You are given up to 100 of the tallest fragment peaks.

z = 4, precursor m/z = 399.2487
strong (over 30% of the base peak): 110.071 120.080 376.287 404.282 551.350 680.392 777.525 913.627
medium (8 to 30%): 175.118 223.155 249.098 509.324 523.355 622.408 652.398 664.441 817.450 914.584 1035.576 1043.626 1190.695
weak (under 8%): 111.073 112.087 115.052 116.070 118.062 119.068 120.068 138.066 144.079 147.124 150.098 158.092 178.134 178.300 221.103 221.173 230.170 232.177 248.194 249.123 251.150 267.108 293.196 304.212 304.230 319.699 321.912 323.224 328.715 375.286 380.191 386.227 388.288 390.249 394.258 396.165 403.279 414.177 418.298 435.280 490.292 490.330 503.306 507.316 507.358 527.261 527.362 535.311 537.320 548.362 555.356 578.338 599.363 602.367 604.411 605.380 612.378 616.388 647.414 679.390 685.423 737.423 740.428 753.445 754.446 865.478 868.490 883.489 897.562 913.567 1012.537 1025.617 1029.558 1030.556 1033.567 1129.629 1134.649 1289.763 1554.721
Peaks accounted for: 110.071 imm. H, 111.073 imm. H isotope, 112.087 imm. R-NH3, 120.080 imm. F, 158.092 y1-NH3, 175.118 y1, 223.155 internal HI-CO, 249.098 internal EH-H2O, 251.150 internal HI, 267.108 internal EH, 304.212 y2^2+, 376.287 a1, 380.191 internal EHI, 396.165 internal FEH-H2O, 404.282 b1, 414.177 internal FEH, 490.330 internal GK(+304.21), 523.355 a2, 527.261 internal FEHI, 551.350 b2, 647.414 y3-NH3, 652.398 a3, 664.441 y3, 680.392 b3, 777.525 y4, 817.450 b4, 897.562 y5-NH3, 914.584 y5, 1025.617 y6-H2O, 1043.626 y6, 1190.695 y7
Candidates, best first:
#1 (+304.21)-VFEHIGK(+304.21)R: secure, 99%
Modified residues: a TMTpro tag on the N-terminus and a TMTpro tag on K7; Calculated mass: 1592.9648 Da; Precursor error: +0.6 ppm; Share of listed intensity explained: 70%; Bonds covered: 7 of 7; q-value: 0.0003; Precursor neutral mass: 1592.966 Da

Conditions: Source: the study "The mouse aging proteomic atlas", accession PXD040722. The origin of the sample is Mus musculus. The sample: strain: C57BL/6J; genotype: wild type; mixed in run: ages 6, 15, 24 and 30 months. Digestion enzyme: trypsin. Analysis was carried out on Orbitrap Fusion Lumos.